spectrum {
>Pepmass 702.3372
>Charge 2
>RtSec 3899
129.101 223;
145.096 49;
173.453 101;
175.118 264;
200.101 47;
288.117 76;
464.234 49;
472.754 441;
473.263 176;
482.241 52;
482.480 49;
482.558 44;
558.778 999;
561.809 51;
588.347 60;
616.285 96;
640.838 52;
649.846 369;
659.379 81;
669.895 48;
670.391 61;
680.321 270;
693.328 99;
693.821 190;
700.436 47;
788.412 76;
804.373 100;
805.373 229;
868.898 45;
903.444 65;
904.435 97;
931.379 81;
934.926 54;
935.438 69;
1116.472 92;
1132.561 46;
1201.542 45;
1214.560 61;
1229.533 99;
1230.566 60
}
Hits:
- TADGDRWENAIR [99%]
Precursor error: +0.6 ppm
Explained intensity: 51%
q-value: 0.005
Stretches of unproven order: T1-A2, G4-D5, W7-E8, N9-A10
Fragment annotation: y1 +R (175.118); y6 (788.412); y7^2+ +R (472.754); y9^2+ +GD (558.778); y10^2+ +D (616.285); b3 +TAD (288.117); b8 (931.379); b10 +NA (1116.472); b11 +I (1229.533); y7-NH3^2+ (464.234); y10-NH3 (1214.560); a2 (145.096); precursor-H2O^2+ (693.328); precursor-NH3^2+ (693.821)

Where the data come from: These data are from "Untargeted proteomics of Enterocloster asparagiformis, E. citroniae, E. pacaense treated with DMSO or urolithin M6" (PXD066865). Recorded for this sample: material: cell lysate; treatment: vehicle (DMSO); time: 4 h. Digestion protease: trypsin. Spectra from Orbitrap Fusion.